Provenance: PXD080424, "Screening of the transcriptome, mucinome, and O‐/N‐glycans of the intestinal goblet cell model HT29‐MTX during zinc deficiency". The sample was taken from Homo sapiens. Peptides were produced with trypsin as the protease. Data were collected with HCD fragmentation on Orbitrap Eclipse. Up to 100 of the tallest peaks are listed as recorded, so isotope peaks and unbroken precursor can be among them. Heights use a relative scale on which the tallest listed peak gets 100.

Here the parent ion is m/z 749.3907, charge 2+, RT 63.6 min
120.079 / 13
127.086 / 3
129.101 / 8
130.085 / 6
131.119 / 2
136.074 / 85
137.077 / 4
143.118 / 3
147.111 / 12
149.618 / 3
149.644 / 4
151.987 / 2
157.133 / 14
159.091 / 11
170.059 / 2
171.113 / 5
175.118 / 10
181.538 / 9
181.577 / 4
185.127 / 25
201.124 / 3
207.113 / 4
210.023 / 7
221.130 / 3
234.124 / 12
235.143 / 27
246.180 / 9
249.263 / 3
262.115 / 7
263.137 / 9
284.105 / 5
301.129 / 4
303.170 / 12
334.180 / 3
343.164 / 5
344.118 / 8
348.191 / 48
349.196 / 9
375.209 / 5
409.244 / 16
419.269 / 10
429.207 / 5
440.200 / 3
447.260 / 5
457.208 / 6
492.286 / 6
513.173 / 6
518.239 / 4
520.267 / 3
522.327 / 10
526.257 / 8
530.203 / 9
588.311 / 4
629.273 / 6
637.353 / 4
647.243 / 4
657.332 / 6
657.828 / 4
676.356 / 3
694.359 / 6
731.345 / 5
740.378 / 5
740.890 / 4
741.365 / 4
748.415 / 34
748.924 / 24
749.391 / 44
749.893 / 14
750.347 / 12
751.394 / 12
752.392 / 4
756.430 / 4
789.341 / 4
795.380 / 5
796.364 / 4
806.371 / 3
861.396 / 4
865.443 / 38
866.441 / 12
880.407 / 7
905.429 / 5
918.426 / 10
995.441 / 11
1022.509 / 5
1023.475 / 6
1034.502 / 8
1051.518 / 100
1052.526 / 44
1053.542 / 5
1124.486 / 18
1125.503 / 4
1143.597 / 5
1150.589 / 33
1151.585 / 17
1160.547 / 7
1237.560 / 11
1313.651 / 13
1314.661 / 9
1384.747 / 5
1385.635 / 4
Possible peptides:
1. LAYVWNNDIYVK | 0.99
Chemical formula: C72H104N16O19
Calculated monoisotopic mass: 1496.7664 Da
Precursor error: +0.3 ppm
Intensity explained: 62%
Organism: Homo sapiens
Assigned peaks: {"129.101": "y1-H2O+", "130.085": "y1-NH3+", "136.074": "Y immonium", "137.077": "Y immonium isotope", "147.111": "y1+", "157.133": "a2+", "159.091": "W immonium", "185.127": "b2+", "235.143": "internal YV-CO", "246.180": "y2+", "263.137": "internal YV", "301.129": "internal WN", "344.118": "internal NND", "348.191": "b3+", "349.196": "b3+ isotope", "409.244": "y3+", "447.260": "b4+", "522.327": "y4+", "526.257": "y8++", "637.353": "y5+", "657.332": "y10++", "657.828": "y10++ isotope", "740.378": "precursor-H2O++", "749.391": "precursor++", "749.893": "precursor++ isotope", "751.394": "y6+", "752.392": "y6+ isotope", "865.443": "y7+", "866.441": "y7+ isotope", "1034.502": "y8-NH3+", "1051.518": "y8+", "1052.526": "y8+ isotope", "1150.589": "y9+", "1151.585": "y9+ isotope", "1313.651": "y10+", "1314.661": "y10+ isotope"}